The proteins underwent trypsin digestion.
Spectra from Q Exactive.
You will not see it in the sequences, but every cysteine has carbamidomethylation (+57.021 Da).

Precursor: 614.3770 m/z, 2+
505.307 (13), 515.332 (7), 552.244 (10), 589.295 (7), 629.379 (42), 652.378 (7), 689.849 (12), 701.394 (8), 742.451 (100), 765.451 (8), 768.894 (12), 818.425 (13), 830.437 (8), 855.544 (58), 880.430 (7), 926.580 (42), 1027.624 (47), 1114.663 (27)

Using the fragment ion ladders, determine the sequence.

In neutral form, the 2+ precursor at m/z 614.3770 has a mass of 1226.739 Da.

For the y series, read from the C-terminus and start from water plus a proton (19.018):
y(n) 515.332: +496.314 = an open gap
y(n) 629.379: +114.047 = N
y(n) 855.544: +226.165 = a gap consistent with L/I + L/I
y(n) 926.580: +71.036 = A
y(n) 1027.624: +101.044 = T
y(n) 1114.663: +87.039 = S
Step from the last y ion to MH+: 113.08 = L/I

These singly charged ions give only part of the sequence: LSTA<gap 226.165>N<gap 496.314>. L = Leu or Ile.

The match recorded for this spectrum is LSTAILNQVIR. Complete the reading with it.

Gap 226.165 -> IL (226.168)
Gap 496.314 -> QVIR (496.312)
Its calculated mass is 1226.735 Da, and the precursor gives 1226.739.

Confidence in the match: confident, 99%
Peak annotations: y7 855.544 | y9 1027.624 | y5 629.379 | y8 926.580 | y10 1114.663 | y9-H2O^2+ 505.307 | y4 515.332